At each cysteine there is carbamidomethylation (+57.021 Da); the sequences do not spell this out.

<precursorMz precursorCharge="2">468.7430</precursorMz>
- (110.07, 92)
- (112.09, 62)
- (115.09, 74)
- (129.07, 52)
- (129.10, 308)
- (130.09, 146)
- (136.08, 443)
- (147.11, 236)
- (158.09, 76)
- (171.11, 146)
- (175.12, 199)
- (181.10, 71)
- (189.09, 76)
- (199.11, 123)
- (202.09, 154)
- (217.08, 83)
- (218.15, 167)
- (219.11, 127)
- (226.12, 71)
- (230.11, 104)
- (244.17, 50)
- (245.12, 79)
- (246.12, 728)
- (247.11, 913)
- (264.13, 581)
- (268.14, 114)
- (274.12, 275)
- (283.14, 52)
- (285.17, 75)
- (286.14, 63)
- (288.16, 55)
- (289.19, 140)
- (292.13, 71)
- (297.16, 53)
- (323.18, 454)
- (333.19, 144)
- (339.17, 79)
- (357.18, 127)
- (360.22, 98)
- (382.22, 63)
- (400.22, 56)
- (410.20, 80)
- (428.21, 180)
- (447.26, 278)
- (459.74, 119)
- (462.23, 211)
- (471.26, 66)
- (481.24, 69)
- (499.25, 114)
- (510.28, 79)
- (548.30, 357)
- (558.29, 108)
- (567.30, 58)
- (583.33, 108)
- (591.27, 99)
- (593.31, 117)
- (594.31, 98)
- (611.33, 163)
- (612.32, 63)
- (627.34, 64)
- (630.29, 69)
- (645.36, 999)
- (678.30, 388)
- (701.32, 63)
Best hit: QYPTSAAAK
How sure: high
Modified residues: none
Theoretical neutral mass: 935.4712 Da
Precursor mass error: +0.2 ppm
Explained intensity: 53%
Cleavages seen: 7 of 8
Stretches of unproven order: Q1-Y2
Peak annotations: 129.10 [y1-H2O] | 130.09 [y1-NH3] | 136.08 [immonium Y] | 147.11 [y1] | 171.11 [internal PT-CO] | 181.10 [internal PT-H2O] | 189.09 [internal TS] | 199.11 [internal PT] | 218.15 [y2] | 230.11 [internal SAA] | 264.13 [a2] | 274.12 [b2-H2O] | 286.14 [internal PTS] | 289.19 [y3] | 292.13 [b2] | 323.18 [y7^2] | 357.18 [internal PTSA] | 360.22 [y4] | 428.21 [internal PTSAA] | 447.26 [y5] | 459.74 [parent-H2O^2] | 499.25 [internal PTSAAA] | 548.30 [y6] | 627.34 [y7-H2O] | 630.29 [b6-H2O] | 645.36 [y7] | 701.32 [b7-H2O]

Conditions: Proteins were cut into peptides with trypsin. MS instrument: Q Exactive | fragmentation: HCD.